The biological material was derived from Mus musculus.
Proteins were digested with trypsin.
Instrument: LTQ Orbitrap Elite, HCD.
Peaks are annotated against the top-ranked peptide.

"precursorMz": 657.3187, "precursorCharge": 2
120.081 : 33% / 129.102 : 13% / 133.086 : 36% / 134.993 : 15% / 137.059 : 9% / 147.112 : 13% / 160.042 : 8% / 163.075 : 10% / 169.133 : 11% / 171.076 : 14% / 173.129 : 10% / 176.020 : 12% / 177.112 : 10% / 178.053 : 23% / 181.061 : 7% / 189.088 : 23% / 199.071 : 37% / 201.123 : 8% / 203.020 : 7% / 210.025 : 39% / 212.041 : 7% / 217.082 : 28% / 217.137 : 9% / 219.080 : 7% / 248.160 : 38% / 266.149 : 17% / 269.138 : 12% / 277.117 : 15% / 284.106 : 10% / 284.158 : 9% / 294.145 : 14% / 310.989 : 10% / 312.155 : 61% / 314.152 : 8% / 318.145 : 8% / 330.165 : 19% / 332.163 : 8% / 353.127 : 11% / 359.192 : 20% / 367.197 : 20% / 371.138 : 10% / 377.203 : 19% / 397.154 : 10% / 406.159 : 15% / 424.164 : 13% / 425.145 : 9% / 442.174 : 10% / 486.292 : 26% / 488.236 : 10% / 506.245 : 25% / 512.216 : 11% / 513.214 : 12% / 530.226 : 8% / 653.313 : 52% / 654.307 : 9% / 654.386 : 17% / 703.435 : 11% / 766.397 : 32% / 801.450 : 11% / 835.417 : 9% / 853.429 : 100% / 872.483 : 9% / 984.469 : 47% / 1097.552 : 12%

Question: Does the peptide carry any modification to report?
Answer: The answer is no.

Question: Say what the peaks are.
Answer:
120.081 imm F
129.102 y_1-H2O
147.112 y_1
173.129 internal SL-CO
189.088 a_2
199.071 b_2-H2O
201.123 internal SL
217.082 b_2
219.080 internal MS
248.160 y_2
277.117 internal FE
312.155 b_3-H2O
314.152 internal SLM-H2O
330.165 b_3
332.163 internal SLM
359.192 y_3-H2O
377.203 y_3
406.159 internal FEE
488.236 y_4-H2O
506.245 y_4
530.226 b_5-H2O
653.313 y_5
766.397 y_6
835.417 y_7-H2O
853.429 y_7
984.469 y_8
1097.552 y_9

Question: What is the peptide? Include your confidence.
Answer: ESLMSLFEETK - confident

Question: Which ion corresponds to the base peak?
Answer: Peak m/z 853.429 -> y_7: the last 7 residues (SLFEETK), charge 1+.

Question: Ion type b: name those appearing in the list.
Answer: b2 and b3.

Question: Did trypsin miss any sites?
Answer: None were missed.

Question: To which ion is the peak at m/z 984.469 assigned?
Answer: The peak at m/z 984.469 belongs to y_8, i.e. the last 8 residues (MSLFEETK), charge 1+.